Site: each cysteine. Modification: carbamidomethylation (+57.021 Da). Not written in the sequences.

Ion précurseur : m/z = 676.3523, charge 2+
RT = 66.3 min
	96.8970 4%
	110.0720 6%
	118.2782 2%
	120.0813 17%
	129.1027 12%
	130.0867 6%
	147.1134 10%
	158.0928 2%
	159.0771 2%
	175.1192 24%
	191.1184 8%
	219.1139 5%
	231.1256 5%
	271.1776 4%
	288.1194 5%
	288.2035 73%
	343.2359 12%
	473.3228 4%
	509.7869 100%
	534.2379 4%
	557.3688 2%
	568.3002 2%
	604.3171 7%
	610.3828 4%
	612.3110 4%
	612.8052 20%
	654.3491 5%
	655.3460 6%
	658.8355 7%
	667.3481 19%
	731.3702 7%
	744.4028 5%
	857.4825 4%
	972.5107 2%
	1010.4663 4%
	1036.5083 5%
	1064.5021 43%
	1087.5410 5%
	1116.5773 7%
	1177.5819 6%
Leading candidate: FADGSIRTSELR
Match confidence: high
Modified residues: none
Monoisotopic mass: 1350.6892 Da
Mass error: +0.6 ppm
Backbone bonds with an ion: 4 of 11
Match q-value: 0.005
From protein: Succinate dehydrogenase [ubiquinone] flavoprotein subunit, mitochondrial (Sdha, Q8K2B3)
Location: 501-512
Taxon: Mus musculus
Observed mass: 1350.690 Da
Stretches of unproven order: F1-A2, G4-E10
Annotated peaks: F immonium at 120.08; y1-17 at 158.09; y1 at 175.12; a2 at 191.12; b2 at 219.11; y2-17 at 271.18; y2 at 288.20; y9^2 at 509.79; precursor-18^2 at 667.35; y6-17 at 744.40; y7-17 at 857.48; a10 at 1036.51; b10 at 1064.50; b11 at 1177.58

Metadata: Taxon: Mus musculus. Experimental condition: material: primary hepatocytes; genotype: liver-specific Cluh knockout. Digestion: trypsin. The instrument was Q Exactive, and the fragmentation method was HCD.